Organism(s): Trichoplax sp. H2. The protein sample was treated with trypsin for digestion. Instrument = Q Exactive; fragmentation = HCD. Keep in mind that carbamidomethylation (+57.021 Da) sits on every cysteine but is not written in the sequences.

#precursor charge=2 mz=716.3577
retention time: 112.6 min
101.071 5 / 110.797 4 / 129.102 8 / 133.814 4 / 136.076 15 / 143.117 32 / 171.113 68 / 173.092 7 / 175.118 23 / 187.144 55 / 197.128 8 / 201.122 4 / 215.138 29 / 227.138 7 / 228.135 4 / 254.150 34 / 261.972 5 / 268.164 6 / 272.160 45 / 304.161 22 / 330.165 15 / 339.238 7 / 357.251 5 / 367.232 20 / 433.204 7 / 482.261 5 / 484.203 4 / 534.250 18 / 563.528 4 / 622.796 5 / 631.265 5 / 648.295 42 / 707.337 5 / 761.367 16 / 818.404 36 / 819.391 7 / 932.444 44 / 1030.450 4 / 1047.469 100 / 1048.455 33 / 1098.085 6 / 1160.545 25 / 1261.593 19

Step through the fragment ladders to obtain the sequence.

The neutral mass of the precursor (m/z 716.3577, 2+) is 1430.701 Da.

We read the y series from the C-terminus, starting from water plus a proton (19.018):
y1 175.118: +156.100 = R
y2 304.161: +129.043 = E
y3 433.204: +129.043 = E
y4 534.250: +101.046 = T
y5 648.295: +114.045 = N
y7 818.404: +170.109 = a gap, perhaps A + V, or G + L/I
y8 932.444: +114.040 = N
y9 1047.469: +115.025 = D
y10 1160.545: +113.076 = L/I
y11 1261.593: +101.048 = T
Taking the last y ion from MH+ leaves 170.12 = a gap, perhaps A + V, or G + L/I

b series, N-terminal residue first, counted from a proton (1.007):
b2 171.113: +170.106 = a gap, perhaps A + V, or G + L/I
b3 272.160: +101.047 = T

Combined: [170.106]TLDN[170.109]NTEER. These steps give only the mass of each gap. Leu and Ile weigh the same, so both are written L.

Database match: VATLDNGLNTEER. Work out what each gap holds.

170.106 = VA (calculated 170.106)
170.109 = GL (calculated 170.106)
Peptide mass: 1430.700 Da (calculated).

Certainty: near certain, 99%
What each peak is: a2 = 143.117, b2 = 171.113, internal AT = 173.092, y1 = 175.118, internal TL-28 = 187.144, internal TL-18 = 197.128, internal TL = 215.138, internal LN = 228.135, b3-18 = 254.150, b3 = 272.160, y2 = 304.161, internal TLD = 330.165, b4-18 = 367.232, y3 = 433.204, b5-18 = 482.261, y4 = 534.250, y11-17^2 = 622.796, y5-17 = 631.265, y5 = 648.295, y7 = 818.404, y8 = 932.444, y9-17 = 1030.450, y9 = 1047.469, y10 = 1160.545, y11 = 1261.593